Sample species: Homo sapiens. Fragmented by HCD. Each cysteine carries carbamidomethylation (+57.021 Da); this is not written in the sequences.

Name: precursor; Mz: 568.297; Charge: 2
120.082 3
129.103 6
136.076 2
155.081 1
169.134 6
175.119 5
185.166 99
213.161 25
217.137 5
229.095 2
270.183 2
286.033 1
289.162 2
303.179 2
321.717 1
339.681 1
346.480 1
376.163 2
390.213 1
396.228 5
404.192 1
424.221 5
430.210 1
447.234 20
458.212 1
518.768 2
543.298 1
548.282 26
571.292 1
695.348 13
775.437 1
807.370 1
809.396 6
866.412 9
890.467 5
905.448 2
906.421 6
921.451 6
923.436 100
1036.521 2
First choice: VIGGNFTGSQR (high)
Mods: none
Intensity explained: 87%
Cleavages seen: 10 of 10
Measured neutral mass: 1134.579 Da
Matched peaks:
m/z 175.119: y1+
m/z 303.179: y2+
m/z 390.213: y3+
m/z 447.234: y4+
m/z 548.282: y5+
m/z 695.348: y6+
m/z 809.396: y7+
m/z 866.412: y8+
m/z 923.436: y9+
m/z 1036.521: y10+
m/z 518.768: y10++
m/z 213.161: b2+
m/z 270.183: b3+
m/z 430.210: y4-NH3+
m/z 906.421: y9-NH3+
m/z 424.221: b5-NH3+
m/z 571.292: b6-NH3+
m/z 185.166: a2+
m/z 229.095: internal GGN
m/z 376.163: internal GGNF
m/z 120.082: Imm-F